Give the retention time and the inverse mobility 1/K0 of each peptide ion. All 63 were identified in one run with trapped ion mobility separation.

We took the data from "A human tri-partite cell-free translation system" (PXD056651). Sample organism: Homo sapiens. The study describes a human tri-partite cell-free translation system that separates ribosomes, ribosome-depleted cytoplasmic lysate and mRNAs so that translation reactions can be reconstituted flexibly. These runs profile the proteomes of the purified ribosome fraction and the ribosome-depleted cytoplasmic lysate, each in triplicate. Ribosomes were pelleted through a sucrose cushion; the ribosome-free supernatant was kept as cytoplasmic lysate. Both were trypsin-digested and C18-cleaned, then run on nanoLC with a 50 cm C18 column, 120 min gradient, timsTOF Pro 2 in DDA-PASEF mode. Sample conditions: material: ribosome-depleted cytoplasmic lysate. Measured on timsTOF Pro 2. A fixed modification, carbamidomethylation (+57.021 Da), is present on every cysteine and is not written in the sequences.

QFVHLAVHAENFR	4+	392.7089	50.6	0.770
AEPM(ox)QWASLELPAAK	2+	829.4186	76.9	1.064
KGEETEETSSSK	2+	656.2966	4.3	0.905
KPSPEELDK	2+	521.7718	13.2	0.807
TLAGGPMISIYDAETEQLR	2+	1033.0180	90.7	1.167
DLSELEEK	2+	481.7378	38.5	0.818
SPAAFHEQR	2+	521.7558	12.2	0.838
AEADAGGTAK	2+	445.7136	8.5	0.746
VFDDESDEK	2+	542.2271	17.6	0.858
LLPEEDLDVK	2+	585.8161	59.2	0.885
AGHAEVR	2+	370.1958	2.6	0.732
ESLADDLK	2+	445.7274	38.1	0.817
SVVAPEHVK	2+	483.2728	15.7	0.828
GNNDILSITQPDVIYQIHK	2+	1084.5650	84.8	1.218
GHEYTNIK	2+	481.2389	11.5	0.818
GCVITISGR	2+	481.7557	40.6	0.804
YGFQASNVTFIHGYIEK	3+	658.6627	75.3	0.918
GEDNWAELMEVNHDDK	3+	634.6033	67.9	0.888
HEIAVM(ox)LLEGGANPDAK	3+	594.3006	60.9	0.913
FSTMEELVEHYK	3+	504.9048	68.1	0.780
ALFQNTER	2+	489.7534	30.1	0.831
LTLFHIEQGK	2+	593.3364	58.8	0.937
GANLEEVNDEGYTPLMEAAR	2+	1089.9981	75.1	1.206
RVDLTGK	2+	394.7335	12.2	0.760
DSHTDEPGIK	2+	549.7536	13.7	0.855
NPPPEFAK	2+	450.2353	24.7	0.809
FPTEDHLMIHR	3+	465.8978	43.9	0.725
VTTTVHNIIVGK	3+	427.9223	40.0	0.769
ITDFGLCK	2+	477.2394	50.3	0.798
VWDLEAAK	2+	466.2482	50.6	0.838
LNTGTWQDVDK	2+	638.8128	43.5	0.930
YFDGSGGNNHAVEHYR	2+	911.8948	21.3	1.060
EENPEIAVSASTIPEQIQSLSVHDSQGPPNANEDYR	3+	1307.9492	88.6	1.205
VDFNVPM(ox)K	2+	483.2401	46.3	0.795
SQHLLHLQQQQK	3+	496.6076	18.5	0.845
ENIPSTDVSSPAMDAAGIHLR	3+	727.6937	70.9	0.973
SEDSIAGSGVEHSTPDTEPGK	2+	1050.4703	30.5	1.108
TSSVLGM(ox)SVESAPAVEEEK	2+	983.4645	56.0	1.125
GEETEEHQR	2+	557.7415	4.7	0.830
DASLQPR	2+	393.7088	16.3	0.755
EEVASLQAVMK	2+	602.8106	59.8	0.888
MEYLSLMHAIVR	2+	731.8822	85.5	1.034
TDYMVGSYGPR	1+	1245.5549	47.1	1.536
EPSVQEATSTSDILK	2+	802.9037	56.6	1.047
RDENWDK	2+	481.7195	9.6	0.794
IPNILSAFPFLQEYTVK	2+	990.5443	105.3	1.171
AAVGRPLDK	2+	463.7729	13.8	0.800
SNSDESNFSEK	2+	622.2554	13.2	0.879
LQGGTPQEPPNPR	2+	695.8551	26.3	0.981
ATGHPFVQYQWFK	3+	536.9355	68.1	0.792
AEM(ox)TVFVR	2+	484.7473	34.9	0.793
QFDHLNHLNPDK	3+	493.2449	28.8	0.755
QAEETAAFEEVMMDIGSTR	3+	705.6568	101.0	0.957
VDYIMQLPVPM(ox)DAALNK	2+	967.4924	94.4	1.171
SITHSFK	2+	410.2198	13.0	0.777
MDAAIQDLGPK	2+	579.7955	52.7	0.888
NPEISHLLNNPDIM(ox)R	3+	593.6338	61.0	0.876
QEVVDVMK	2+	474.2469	38.6	0.827
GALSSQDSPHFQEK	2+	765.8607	27.2	1.048
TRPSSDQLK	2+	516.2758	9.3	0.854
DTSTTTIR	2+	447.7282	14.3	0.779
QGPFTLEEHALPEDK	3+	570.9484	59.2	0.846
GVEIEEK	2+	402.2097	18.6	0.750